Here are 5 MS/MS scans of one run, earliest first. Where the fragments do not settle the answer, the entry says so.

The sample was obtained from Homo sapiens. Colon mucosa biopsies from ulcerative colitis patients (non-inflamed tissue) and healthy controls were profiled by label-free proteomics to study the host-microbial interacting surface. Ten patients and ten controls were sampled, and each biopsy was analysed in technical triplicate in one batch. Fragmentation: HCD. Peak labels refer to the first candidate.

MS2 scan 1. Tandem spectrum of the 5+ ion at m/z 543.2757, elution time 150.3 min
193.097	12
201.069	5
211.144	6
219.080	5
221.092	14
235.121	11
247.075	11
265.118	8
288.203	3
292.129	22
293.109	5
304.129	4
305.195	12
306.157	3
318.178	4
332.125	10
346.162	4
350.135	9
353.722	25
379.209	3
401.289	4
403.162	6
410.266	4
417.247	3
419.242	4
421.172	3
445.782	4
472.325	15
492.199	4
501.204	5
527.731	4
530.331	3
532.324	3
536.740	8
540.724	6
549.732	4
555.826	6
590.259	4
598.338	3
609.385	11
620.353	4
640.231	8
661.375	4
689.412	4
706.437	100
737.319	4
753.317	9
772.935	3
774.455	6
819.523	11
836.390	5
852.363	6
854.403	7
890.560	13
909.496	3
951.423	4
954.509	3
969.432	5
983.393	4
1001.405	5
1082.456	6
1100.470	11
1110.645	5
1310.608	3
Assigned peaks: 193.097 [int GY-CO]; 211.144 [int PI]; 219.080 [a2]; 221.092 [int GY]; 235.121 [int PH]; 247.075 [b2]; 288.203 [y2]; 292.129 [int GYA]; 305.195 [y5++]; 306.157 [int PHA]; 332.125 [int YEG-H2O]; 350.135 [int YEG]; 353.722 [y6++]; 401.289 [y3]; 410.266 [y7++]; 419.242 [int ALPH]; 421.172 [int EGYA]; 445.782 [y8++]; 472.325 [y4]; 492.199 [b10-H2O++]; 501.204 [b10++]; 532.324 [int PHAIL]; 555.826 [y10++]; 590.259 [b12-H2O++]; 609.385 [y5]; 620.353 [y11++]; 689.412 [y6-NH3]; 706.437 [y6]; 819.523 [y7]; 890.560 [y8]; 983.393 [b10-H2O]; 1001.405 [b10]; 1082.456 [b11-H2O]; 1100.470 [b11]; 1110.645 [y10]; 1310.608 [b13]
Candidates, best first:
#1 MDSGDGVTHTVPIYEGYALPHAILR (99%)
Elemental formula: C121H186N32O37S
Precursor error: +1.6 ppm
Measured neutral mass: 2711.342 Da
Probable second peptide in the scan: DHADSNIVIMLVGNK, charge 3, m/z 542.62; its peaks: 318.178 [y3]; 417.247 [y4]; 530.331 [y5]; 640.231 [b6]; 661.375 [y6]; 753.317 [b7]; 774.455 [y7]

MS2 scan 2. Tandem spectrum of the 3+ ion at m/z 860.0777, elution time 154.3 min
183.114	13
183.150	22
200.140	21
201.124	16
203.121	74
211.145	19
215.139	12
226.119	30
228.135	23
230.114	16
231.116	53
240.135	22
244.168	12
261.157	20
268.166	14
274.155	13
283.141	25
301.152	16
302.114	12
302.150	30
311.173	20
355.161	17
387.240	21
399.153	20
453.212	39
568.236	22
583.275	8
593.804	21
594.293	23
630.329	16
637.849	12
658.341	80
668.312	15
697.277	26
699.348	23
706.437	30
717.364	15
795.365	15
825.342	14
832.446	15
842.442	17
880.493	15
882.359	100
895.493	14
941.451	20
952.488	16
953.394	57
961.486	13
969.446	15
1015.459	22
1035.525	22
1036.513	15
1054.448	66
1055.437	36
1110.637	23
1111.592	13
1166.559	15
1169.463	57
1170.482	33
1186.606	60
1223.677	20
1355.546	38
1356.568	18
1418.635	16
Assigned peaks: 203.121 [a2]; 230.114 [int TAG]; 231.116 [b2]; 301.152 [int DGK]; 311.173 [int PVN]; 453.212 [y3]; 568.236 [y4]; 630.329 [b6]; 697.277 [y5]; 825.342 [y6]; 882.359 [y7]; 953.394 [y8]; 1054.448 [y9]; 1169.463 [y10]; 1223.677 [b12]; 1355.546 [y11]
Candidates, best first:
#1 VMVDGKPVNLGLWDTAGQEDYDR (99%)
Elemental formula: C112H172N30O38S
Precursor error: -2.2 ppm
Measured neutral mass: 2577.211 Da

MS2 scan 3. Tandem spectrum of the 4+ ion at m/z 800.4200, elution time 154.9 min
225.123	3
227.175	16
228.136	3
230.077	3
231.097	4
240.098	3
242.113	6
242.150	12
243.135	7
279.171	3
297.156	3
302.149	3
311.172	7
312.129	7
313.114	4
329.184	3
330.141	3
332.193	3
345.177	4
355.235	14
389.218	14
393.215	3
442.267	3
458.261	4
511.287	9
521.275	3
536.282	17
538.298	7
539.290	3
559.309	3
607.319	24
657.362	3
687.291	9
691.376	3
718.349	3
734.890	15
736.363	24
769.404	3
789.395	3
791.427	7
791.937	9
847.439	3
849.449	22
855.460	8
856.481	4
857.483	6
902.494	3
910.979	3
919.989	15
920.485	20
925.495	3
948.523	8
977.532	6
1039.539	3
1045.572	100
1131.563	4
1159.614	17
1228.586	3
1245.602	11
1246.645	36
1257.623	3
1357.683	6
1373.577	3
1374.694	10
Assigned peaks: 225.123 [int LE-H2O]; 227.175 [int LL]; 228.136 [int QV]; 242.150 [int QL]; 243.135 [int LE]; 311.172 [int NPV]; 312.129 [int QSN-H2O]; 329.184 [int LQS]; 330.141 [int QSN]; 332.193 [y3]; 355.235 [int QLL]; 389.218 [y4]; 442.267 [int LLQS]; 536.282 [y5]; 607.319 [y6]; 657.362 [int PVLEAF]; 718.349 [y7-H2O]; 736.363 [y7]; 791.937 [y15-H2O++]; 847.439 [b16-H2O++]; 849.449 [y8]; 920.485 [y17-H2O++]; 948.523 [y9]; 1045.572 [y10]; 1159.614 [y11]; 1246.645 [y12]; 1357.683 [y13-NH3]; 1374.694 [y13]
Candidates, best first:
#1 AVC[Carbamidomethyl]GKGAEVNQVKEQLLQSNPVLEAFGNAK (90%)
Elemental formula: C138H228N40O45S
Precursor error: +0.2 ppm
Protein: Unconventional myosin-Ib (MYO1B, O43795)
Measured neutral mass: 3197.651 Da

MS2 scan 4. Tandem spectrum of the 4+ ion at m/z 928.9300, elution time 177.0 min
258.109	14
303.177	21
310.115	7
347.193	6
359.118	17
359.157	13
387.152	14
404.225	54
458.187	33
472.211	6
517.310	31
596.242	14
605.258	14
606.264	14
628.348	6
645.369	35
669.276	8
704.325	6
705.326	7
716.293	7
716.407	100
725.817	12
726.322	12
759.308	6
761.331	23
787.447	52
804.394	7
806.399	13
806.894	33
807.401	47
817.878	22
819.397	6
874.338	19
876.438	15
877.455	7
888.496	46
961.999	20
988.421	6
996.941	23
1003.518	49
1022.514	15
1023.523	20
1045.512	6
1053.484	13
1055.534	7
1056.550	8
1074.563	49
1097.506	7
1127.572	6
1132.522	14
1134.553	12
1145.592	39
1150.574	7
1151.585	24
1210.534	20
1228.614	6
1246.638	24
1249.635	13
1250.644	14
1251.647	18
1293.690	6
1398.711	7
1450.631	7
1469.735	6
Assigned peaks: 258.109 [int AAD]; 303.177 [y2]; 310.115 [b3]; 359.118 [int NED]; 359.157 [int TAAD]; 404.225 [y3]; 517.310 [y4]; 596.242 [b6]; 628.348 [y5-NH3]; 645.369 [y5]; 669.276 [b12++]; 716.407 [y6]; 725.817 [b13++]; 726.322 [b13++ iso1]; 759.308 [b7]; 761.331 [b14++]; 787.447 [y7]; 817.878 [b15++]; 874.338 [b8]; 888.496 [y8]; 988.421 [b18-NH3++]; 996.941 [b18++]; 1003.518 [y9]; 1053.484 [b19++]; 1056.550 [y10-H2O]; 1074.563 [y10]; 1127.572 [y11-H2O]; 1145.592 [y11]; 1228.614 [y12-H2O]; 1246.638 [y12]; 1450.631 [b13]
Candidates, best first:
#1 GHDQSAYDGKDYIALNEDLSSWTAADTAAQITQR picked at isotope +1 (75%)
#2 GHDQSAYDGKDYIALN[Deamidated]EDLSSWTAADTAAQITQR (15%)
The extra dalton could be deamidation or an isotope peak.
Measured neutral mass: 3711.691 Da (M+1 peak)

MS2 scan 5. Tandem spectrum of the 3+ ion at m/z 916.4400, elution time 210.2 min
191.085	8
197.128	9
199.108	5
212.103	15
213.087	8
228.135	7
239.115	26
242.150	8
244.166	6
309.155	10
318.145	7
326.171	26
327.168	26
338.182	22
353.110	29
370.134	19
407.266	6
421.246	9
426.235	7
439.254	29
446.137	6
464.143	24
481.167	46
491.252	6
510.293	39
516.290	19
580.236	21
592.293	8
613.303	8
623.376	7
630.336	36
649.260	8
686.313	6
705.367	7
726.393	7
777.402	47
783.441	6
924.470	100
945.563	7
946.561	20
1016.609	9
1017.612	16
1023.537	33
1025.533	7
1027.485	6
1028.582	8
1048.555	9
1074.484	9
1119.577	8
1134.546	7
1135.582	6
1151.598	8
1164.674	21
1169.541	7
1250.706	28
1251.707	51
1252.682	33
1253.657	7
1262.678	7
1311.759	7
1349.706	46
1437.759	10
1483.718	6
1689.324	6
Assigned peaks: 212.103 [b3-H2O]; 309.155 [int PTQ-H2O]; 327.168 [int PTQ]; 426.235 [int PTQV]; 516.290 [y5]; 613.303 [y6-NH3]; 630.336 [y6]; 777.402 [y7]; 924.470 [y8]; 1023.537 [y9]; 1151.598 [y10]; 1349.706 [y12]
Candidates, best first:
#1 AASGPNQMSFTFASPTQVFFNGANVR picked at isotope +1 (80%)
#2 AASGPN[Deamidated]QMSFTFASPTQVFFNGANVR (5%)
The extra dalton could be deamidation or an isotope peak.
Protein: ATP synthase F(1) complex subunit delta, mitochondrial (ATP5F1D, P30049)
Measured neutral mass: 2746.298 Da (M+1 peak)